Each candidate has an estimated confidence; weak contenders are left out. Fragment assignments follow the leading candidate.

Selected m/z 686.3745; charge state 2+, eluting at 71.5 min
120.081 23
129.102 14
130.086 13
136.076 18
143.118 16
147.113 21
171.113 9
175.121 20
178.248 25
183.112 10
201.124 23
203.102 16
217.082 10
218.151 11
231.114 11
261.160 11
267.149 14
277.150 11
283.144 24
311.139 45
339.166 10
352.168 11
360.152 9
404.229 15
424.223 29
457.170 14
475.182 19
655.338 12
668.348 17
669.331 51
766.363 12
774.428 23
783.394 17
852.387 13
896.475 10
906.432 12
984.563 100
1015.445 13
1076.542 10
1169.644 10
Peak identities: {"y1": 175.121, "y7": 774.428, "y9": 984.563, "y11": 1169.644, "b2": 203.102}
Leading candidate: TTGQPISAALAWR (confidence 90%)
Calculated mass: 1370.7306 Da
Precursor error: +2.8 ppm
Precursor neutral mass: 1370.734 Da
Residues whose order the peaks leave open: G3-Q4, P5-I6, S7-W12

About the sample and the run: Sample origin: Moorella thermoacetica ATCC 39073. Experimental condition: strain: ATCC 39073. The peptides come from proteins digested with trypsin. MS/MS on Orbitrap Fusion Lumos, fragmentation by HCD.